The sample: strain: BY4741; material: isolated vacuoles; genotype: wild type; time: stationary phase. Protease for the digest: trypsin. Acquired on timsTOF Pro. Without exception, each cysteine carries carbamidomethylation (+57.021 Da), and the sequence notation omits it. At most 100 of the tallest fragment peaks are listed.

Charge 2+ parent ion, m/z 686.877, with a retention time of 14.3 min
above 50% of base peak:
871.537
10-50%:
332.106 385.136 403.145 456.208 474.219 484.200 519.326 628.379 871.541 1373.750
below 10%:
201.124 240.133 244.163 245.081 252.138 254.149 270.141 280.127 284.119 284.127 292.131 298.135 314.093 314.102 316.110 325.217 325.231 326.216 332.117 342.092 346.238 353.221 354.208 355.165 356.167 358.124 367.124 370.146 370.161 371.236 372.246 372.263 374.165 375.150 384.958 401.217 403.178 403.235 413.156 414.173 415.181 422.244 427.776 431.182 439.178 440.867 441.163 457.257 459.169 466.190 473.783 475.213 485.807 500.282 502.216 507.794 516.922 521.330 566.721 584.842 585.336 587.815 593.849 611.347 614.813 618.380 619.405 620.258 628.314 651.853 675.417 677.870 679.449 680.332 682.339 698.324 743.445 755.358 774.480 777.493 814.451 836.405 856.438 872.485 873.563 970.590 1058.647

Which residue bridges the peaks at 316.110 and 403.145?
Here the gap is 87.035, a match for serine (S) with its residue mass of 87.032.

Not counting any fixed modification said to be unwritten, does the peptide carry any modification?
No reportable modification.

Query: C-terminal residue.
K, that is, lysine.

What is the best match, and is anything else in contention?
ADESVPVGVFKPK 0.99

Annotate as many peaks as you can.
244.163 y2, 254.149 int(PVG), 316.110 b3, 332.106 int(DES), 372.263 y3, 375.150 a4, 385.136 b4-H2O, 403.145 b4, 403.235 int(VGVF), 474.219 a5, 484.200 b5-H2O, 485.807 y9++, 500.282 int(PVGVF), 502.216 b5, 519.326 y4, 584.842 y11-H2O++, 585.336 y11-NH3++, 593.849 y11++, 628.379 int(PVGVFK), 675.417 y6, 677.870 precursor-H2O++, 680.332 b7-H2O, 698.324 b7, 755.358 b8, 774.480 y7, 836.405 b9-H2O, 871.541 y8, 970.590 y9

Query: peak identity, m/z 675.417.
mz=675.417; ion=y6; description=the last 6 residues (GVFKPK), charge 1+

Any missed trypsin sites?
There are none.

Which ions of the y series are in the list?
y2, y3, y4, y6, y7, y8, y9 and y11.